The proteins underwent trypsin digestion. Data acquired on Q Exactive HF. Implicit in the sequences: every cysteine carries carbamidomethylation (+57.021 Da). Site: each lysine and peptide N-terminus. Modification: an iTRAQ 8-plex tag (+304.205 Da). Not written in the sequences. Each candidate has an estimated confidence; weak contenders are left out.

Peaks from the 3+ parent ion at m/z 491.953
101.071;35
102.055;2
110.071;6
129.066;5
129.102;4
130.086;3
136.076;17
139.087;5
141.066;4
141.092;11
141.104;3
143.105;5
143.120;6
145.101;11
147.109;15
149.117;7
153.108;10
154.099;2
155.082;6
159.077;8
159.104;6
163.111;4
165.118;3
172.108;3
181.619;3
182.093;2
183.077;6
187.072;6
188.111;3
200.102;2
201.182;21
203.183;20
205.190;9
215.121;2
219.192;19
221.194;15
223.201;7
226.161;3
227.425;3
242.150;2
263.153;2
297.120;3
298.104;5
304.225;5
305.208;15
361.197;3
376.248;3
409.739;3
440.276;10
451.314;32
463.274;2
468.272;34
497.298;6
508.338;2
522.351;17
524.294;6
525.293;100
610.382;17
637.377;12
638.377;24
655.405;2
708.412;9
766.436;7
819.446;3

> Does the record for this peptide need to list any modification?
Negative.

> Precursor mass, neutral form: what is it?
The expression (m/z − 1.00728) × 3 evaluates to 1472.837 Da.

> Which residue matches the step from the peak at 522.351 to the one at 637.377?
Measured gap 115.026 versus residue mass 115.027: a match to aspartate (D).

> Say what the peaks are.
  451.314 y1+
  226.161 y1++
  522.351 y2+
  637.377 y3+
  708.412 y4+
  468.272 b1+
  525.293 b2+
  638.377 b3+
  766.436 b4+
  819.446 y5-NH3+
  409.739 y5-H2O++
  440.276 a1+
  497.298 a2+
  610.382 a3+
  172.108 int QA-CO
  187.072 int AD
  200.102 int QA
  242.150 int IQ
  101.071 imm. Q
  136.076 imm. Y
  305.208 intact tag

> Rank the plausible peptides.
YGIQADAK
Assignment confidence: 0.99